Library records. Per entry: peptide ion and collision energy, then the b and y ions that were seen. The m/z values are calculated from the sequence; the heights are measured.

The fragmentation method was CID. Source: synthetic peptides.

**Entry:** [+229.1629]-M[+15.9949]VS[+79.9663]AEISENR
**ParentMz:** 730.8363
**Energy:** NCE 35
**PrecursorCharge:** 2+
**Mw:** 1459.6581
(289.1619, 480) [y2]
(374.1852, 10) [y6(2+)]
(377.2056, 260) [b1]
(409.7038, 20) [y7(2+)]
(418.2045, 80) [y3]
(476.2740, 140) [b2]
(493.2029, 20) [y8(2+)]
(505.2365, 759) [y4]
(542.7372, 80) [y9(2+)]
(618.3206, 669) [y5]
(643.2724, 110) [b3]
(714.3095, 140) [b4]
(747.3632, 200) [y6]
(818.4003, 999) [y7]
(843.3521, 350) [b5]
(956.4362, 470) [b6]
(985.3986, 140) [y8]
(1043.4681, 20) [b7]
(1084.4670, 130) [y9]
(1172.5107, 180) [b8]
(1286.5537, 70) [b9]

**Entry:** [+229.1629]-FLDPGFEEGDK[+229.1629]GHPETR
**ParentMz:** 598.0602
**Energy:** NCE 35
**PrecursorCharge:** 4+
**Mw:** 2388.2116
(175.1190, 20) [y1]
(251.6346, 50) [y4(2+)]
(276.1666, 240) [y2]
(320.1641, 20) [y5(2+)]
(348.6748, 50) [y6(2+)]
(377.2386, 70) [b1]
(405.2092, 40) [y3]
(409.2211, 90) [y9(3+)]
(452.2353, 160) [y10(3+)]
(490.3227, 110) [b2]
(495.2495, 170) [y11(3+)]
(502.2620, 579) [y4]
(527.3038, 250) [y7(2+)]
(544.2723, 350) [y12(3+)]
(563.2794, 110) [y13(3+)]
(584.8173, 150) [y8(2+)]
(605.3496, 999) [b3]
(613.3279, 390) [y9(2+)]
(629.9929, 509) [b13(3+)]
(633.9727, 60) [y15(3+)]
(639.3209, 110) [y5]
(662.3438, 40) [b14(3+)]
(671.6674, 30) [y16(3+)]
(677.8492, 619) [y10(2+)]
(696.3423, 140) [y6]
(702.4024, 40) [b4]
(705.3580, 370) [b15(3+)]
(739.0406, 80) [b16(3+)]
(742.3705, 519) [y11(2+)]
(759.4238, 500) [b5]
(815.9048, 170) [y12(2+)]
(844.4155, 180) [y13(2+)]
(847.4455, 40) [b11(2+)]
(875.9562, 100) [b12(2+)]
(892.9419, 40) [y14(2+)]
(906.4922, 120) [b6]
(944.4857, 50) [b13(2+)]
(950.4554, 10) [y15(2+)]
(1035.5349, 40) [b7]
(1164.5775, 10) [b8]
(1336.6259, 20) [b10]

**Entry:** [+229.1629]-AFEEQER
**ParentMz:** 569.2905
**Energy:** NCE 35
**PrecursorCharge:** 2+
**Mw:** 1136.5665
(175.1190, 340) [y1]
(301.2073, 270) [b1]
(304.1616, 60) [y2]
(345.6563, 10) [y5(2+)]
(432.2201, 719) [y3]
(448.2757, 380) [b2]
(577.3184, 709) [b3]
(690.3053, 150) [y5]
(706.3609, 999) [b4]
(834.4195, 450) [b5]
(837.3737, 490) [y6]
(963.4621, 939) [b6]

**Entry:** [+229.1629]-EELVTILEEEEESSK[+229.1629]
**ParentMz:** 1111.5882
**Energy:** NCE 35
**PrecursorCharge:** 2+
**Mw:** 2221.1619
(359.2128, 120) [b1]
(376.2757, 80) [y1]
(463.3078, 100) [y2]
(488.2554, 480) [b2]
(550.3398, 250) [y3]
(601.3395, 579) [b3]
(679.3824, 180) [y4]
(700.4079, 659) [b4]
(801.4556, 470) [b5]
(808.4250, 210) [y5]
(914.5396, 370) [b6]
(937.4676, 270) [y6]
(1027.6237, 360) [b7]
(1066.5101, 350) [y7]
(1156.6663, 280) [b8]
(1195.5527, 470) [y8]
(1285.7089, 180) [b9]
(1308.6368, 999) [y9]
(1414.7515, 130) [b10]
(1421.7209, 330) [y10]
(1522.7686, 719) [y11]
(1543.7941, 130) [b11]
(1621.8370, 220) [y12]
(1672.8367, 130) [b12]
(1734.9210, 130) [y13]
(1759.8687, 50) [b13]
(1846.9008, 30) [b14]
(1863.9636, 70) [y14]

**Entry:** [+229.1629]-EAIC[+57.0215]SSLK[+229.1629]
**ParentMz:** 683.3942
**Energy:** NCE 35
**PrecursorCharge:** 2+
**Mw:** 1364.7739
(332.2156, 20) [y4(2+)]
(359.2128, 529) [b1]
(376.2757, 579) [y1]
(430.2499, 639) [b2]
(489.3598, 360) [y2]
(543.3340, 599) [b3]
(576.3918, 300) [y3]
(663.4238, 460) [y4]
(703.3646, 190) [b4]
(790.3967, 190) [b5]
(823.4545, 999) [y5]
(877.4287, 400) [b6]
(936.5386, 470) [y6]
(990.5128, 390) [b7]
(1007.5757, 739) [y7]

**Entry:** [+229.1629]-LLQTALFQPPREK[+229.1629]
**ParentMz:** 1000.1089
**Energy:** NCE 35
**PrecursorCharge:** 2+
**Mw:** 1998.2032
(343.2543, 110) [b1]
(376.2757, 200) [y1]
(456.3383, 130) [b2]
(505.3183, 110) [y2]
(584.3969, 190) [b3]
(622.3716, 10) [y8(2+)]
(657.8902, 30) [y9(2+)]
(661.4194, 30) [y3]
(685.4446, 160) [b4]
(708.4141, 20) [y10(2+)]
(747.9533, 80) [b11(2+)]
(756.4817, 280) [b5]
(758.4722, 100) [y4]
(772.4434, 40) [y11(2+)]
(812.4746, 80) [b12(2+)]
(828.9854, 100) [y12(2+)]
(855.5250, 999) [y5]
(869.5658, 340) [b6]
(983.5836, 170) [y6]
(1016.6342, 230) [b7]
(1130.6520, 270) [y7]
(1144.6927, 619) [b8]
(1241.7455, 10) [b9]
(1243.7361, 210) [y8]
(1314.7732, 190) [y9]
(1415.8208, 200) [y10]
(1494.8994, 20) [b11]
(1543.8794, 180) [y11]
(1623.9420, 80) [b12]
(1656.9635, 180) [y12]

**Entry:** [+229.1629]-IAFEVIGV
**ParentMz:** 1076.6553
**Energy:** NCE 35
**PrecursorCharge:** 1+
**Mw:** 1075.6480
(343.2543, 70) [b1]
(414.2914, 130) [b2]
(561.3598, 180) [b3]
(690.4024, 859) [b4]
(789.4708, 999) [b5]
(902.5549, 909) [b6]
(959.5764, 569) [b7]

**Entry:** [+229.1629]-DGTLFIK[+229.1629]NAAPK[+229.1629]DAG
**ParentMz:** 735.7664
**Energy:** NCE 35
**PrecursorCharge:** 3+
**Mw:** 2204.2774
(345.1971, 310) [b1]
(503.2663, 10) [b3]
(616.3503, 30) [b4]
(617.3840, 100) [b7(2+)]
(619.3613, 20) [y4]
(665.3982, 80) [y9(2+)]
(674.4055, 150) [b8(2+)]
(709.9240, 100) [b9(2+)]
(716.4140, 230) [y5]
(721.9402, 50) [y10(2+)]
(745.4426, 100) [b10(2+)]
(763.4188, 40) [b5]
(787.4511, 100) [y6]
(795.4744, 60) [y11(2+)]
(852.0164, 30) [y12(2+)]
(858.4882, 160) [y7]
(876.5028, 30) [b6]
(902.5403, 10) [y13(2+)]
(931.0510, 999) [y14(2+)]
(972.5312, 50) [y8]
(1329.7891, 10) [y9]
(1489.8779, 20) [b10]

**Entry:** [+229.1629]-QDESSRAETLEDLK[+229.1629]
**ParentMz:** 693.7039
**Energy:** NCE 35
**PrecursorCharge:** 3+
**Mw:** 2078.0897
(358.2288, 40) [b1]
(376.2757, 100) [y1]
(466.7354, 50) [b6(2+)]
(473.2557, 270) [b2]
(474.2842, 50) [y6(2+)]
(489.3598, 480) [y2]
(502.2539, 20) [b7(2+)]
(566.7752, 130) [b8(2+)]
(574.3240, 10) [y8(2+)]
(602.2983, 80) [b3]
(604.3867, 140) [y3]
(617.2991, 40) [b9(2+)]
(652.3746, 20) [y9(2+)]
(673.8411, 60) [b10(2+)]
(733.4293, 100) [y4]
(738.3624, 150) [b11(2+)]
(739.4066, 160) [y11(2+)]
(776.3624, 20) [b5]
(795.8759, 999) [b12(2+)]
(803.9279, 370) [y12(2+)]
(846.5134, 50) [y5]
(852.4179, 70) [b13(2+)]
(861.4414, 180) [y13(2+)]
(932.4635, 10) [b6]
(947.5611, 100) [y6]
(1076.6036, 20) [y7]
(1147.6407, 30) [y8]
(1233.5908, 20) [b9]
(1590.7445, 10) [b12]

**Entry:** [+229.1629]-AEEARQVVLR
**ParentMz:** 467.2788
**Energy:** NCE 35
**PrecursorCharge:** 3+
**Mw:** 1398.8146
(175.1190, 60) [y1]
(288.2030, 20) [y2]
(301.2073, 20) [b1]
(387.2714, 50) [y3]
(421.2720, 999) [y7(2+)]
(430.2499, 90) [b2]
(485.7932, 40) [y8(2+)]
(486.3398, 100) [y4]
(507.2825, 50) [b7(2+)]
(556.8167, 110) [b8(2+)]
(559.2925, 380) [b3]
(613.3588, 190) [b9(2+)]
(614.3984, 130) [y5]
(630.3297, 30) [b4]

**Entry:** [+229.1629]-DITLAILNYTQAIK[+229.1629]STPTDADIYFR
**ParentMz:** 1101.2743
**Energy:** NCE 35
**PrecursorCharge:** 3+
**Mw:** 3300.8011
(345.1971, 160) [b1]
(458.2812, 120) [b2]
(485.2507, 100) [y3]
(559.3289, 190) [b3]
(598.3348, 949) [y4]
(599.7906, 260) [y10(2+)]
(643.3066, 30) [y11(2+)]
(672.4130, 290) [b4]
(713.3617, 60) [y5]
(743.4501, 609) [b5]
(784.3988, 999) [y6]
(821.9355, 220) [y12(2+)]
(856.5341, 470) [b6]
(878.4776, 110) [y13(2+)]
(899.4258, 70) [y7]
(913.9962, 100) [y14(2+)]
(969.6182, 340) [b7]
(978.0254, 130) [y15(2+)]
(1000.4734, 90) [y8]
(1009.1085, 410) [b14(2+)]
(1028.5493, 190) [y16(2+)]
(1052.6245, 390) [b15(2+)]
(1083.6611, 370) [b8]
(1103.1484, 20) [b16(2+)]
(1110.0809, 70) [y17(2+)]
(1167.1024, 150) [y18(2+)]
(1198.5739, 140) [y10]
(1202.1986, 40) [b18(2+)]
(1223.6444, 440) [y19(2+)]
(1246.7245, 150) [b9]
(1259.7120, 899) [b19(2+)]
(1280.1864, 280) [y20(2+)]
(1285.6060, 310) [y11]
(1295.2306, 120) [b20(2+)]
(1315.7050, 320) [y21(2+)]
(1347.7721, 80) [b10]
(1352.7441, 919) [b21(2+)]
(1372.2471, 110) [y22(2+)]
(1409.2861, 150) [b22(2+)]
(1422.7709, 400) [y23(2+)]
(1475.8307, 40) [b11]
(1479.3129, 270) [y24(2+)]
(1490.8177, 130) [b23(2+)]
(1546.8678, 130) [b12]
(1564.3521, 260) [b24(2+)]
(1642.8638, 220) [y12]
(1659.9519, 150) [b13]
(1755.9479, 60) [y13]
(1826.9850, 60) [y14]
(1955.0436, 10) [y15]

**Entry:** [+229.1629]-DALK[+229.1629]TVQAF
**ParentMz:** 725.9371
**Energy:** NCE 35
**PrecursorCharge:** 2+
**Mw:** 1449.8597
(345.1971, 160) [b1]
(416.2343, 50) [b2]
(443.7917, 100) [b4(2+)]
(494.3156, 160) [b5(2+)]
(529.3184, 50) [b3]
(543.8498, 330) [b6(2+)]
(607.8791, 999) [b7(2+)]
(643.3976, 519) [b8(2+)]
(886.5762, 30) [b4]
(922.5559, 60) [y6]
(987.6239, 20) [b5]
(1035.6400, 40) [y7]
(1086.6923, 50) [b6]
(1106.6771, 190) [y8]